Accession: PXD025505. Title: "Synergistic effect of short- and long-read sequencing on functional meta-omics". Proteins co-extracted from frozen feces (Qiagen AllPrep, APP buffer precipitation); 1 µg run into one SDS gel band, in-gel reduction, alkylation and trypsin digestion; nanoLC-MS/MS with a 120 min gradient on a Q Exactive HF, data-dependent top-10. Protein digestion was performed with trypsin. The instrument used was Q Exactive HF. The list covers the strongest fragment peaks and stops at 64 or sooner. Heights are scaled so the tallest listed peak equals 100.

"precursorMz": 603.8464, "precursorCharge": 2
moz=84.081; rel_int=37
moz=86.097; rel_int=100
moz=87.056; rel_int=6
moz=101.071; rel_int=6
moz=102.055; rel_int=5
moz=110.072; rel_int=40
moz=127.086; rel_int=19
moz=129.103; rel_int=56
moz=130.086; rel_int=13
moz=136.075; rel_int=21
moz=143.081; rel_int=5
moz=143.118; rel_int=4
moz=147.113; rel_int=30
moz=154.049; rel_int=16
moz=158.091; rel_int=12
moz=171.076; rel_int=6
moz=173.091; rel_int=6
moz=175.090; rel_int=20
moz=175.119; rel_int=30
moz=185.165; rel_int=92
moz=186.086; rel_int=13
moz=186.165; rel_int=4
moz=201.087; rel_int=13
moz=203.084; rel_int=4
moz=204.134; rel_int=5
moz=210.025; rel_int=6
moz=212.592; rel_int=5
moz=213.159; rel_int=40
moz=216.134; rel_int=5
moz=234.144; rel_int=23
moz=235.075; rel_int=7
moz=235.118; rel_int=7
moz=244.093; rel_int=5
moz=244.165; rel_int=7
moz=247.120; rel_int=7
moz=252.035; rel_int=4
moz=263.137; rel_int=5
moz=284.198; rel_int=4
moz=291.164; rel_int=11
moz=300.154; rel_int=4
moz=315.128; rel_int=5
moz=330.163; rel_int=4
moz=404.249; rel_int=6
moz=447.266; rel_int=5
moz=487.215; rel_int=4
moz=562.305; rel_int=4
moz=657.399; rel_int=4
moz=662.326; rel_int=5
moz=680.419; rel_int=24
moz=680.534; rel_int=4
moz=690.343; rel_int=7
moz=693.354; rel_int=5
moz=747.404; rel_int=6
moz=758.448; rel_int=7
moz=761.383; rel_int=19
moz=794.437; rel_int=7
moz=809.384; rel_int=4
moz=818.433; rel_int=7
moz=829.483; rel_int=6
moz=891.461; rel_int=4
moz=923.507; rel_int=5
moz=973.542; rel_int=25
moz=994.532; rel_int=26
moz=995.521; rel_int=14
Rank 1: LVAENPHLVSK
Confidence in the match: secure, 99%
PTMs: none
Calculated monoisotopic mass: 1205.6768 Da
Precursor mass error: +1.2 ppm
Share of listed intensity explained: 66%
Bond coverage: 7 of 10
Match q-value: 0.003
Residues whose order the peaks leave open: L1-V2, P6-H7, L8-V9
Peak annotations:
m/z 84.081: imm. K-NH3
m/z 86.097: imm. L/I
m/z 87.056: imm. N
m/z 102.055: imm. E
m/z 110.072: imm. H
m/z 129.103: y1-H2O+
m/z 130.086: y1-NH3+
m/z 147.113: y1+
m/z 173.091: int AE-CO
m/z 185.165: a2+
m/z 201.087: int AE
m/z 213.159: b2+
m/z 216.134: y2-H2O+
m/z 234.144: y2+
m/z 235.118: int PH
m/z 244.093: int EN
m/z 284.198: b3+
m/z 300.154: int VAE
m/z 315.128: int AEN
m/z 680.419: y6+
m/z 761.383: b7+
m/z 794.437: y7+
m/z 923.507: y8+
m/z 973.542: b9+
m/z 994.532: y9+